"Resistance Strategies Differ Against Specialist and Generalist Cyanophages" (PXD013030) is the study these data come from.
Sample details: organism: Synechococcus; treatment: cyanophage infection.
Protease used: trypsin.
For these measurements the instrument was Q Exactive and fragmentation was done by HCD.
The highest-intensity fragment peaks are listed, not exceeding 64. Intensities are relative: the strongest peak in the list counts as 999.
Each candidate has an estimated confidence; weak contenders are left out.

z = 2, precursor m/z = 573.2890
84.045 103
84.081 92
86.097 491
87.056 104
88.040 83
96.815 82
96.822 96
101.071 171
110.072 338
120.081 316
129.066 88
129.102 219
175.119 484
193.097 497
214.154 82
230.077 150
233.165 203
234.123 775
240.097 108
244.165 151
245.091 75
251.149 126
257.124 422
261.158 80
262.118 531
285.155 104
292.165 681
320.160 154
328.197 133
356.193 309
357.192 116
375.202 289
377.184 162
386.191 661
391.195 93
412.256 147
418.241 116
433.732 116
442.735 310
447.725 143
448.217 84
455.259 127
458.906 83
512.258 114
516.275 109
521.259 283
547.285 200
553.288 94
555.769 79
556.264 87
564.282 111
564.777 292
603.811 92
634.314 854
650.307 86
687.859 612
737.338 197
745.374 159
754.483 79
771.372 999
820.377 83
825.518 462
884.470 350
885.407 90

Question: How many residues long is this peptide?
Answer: Residues: 10.

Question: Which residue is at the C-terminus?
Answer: The residue is arginine (R).

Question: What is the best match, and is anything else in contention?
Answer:
1) NFLHSEATAR (99%)

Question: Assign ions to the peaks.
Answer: immonium E-H2O 84.05; immonium L/I 86.10; a1 87.06; immonium H 110.07; immonium F 120.08; y1 175.12; int. FL-CO 233.17; a2 234.12; b2-NH3 245.09; int. LH 251.15; int. FL 261.16; b2 262.12; b3-H2O 357.19; b3 375.20; y7-H2O++ 377.18; y7++ 386.19; y4 418.24; y8-H2O++ 433.73; y8++ 442.74; b4 512.26; y9++ 516.28; y5 547.29; precursor-H2O++ 564.28; precursor-NH3++ 564.78; y6 634.31; y7 771.37; y8 884.47

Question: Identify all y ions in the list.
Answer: y1, y4, y5, y6, y7, y8 and y9.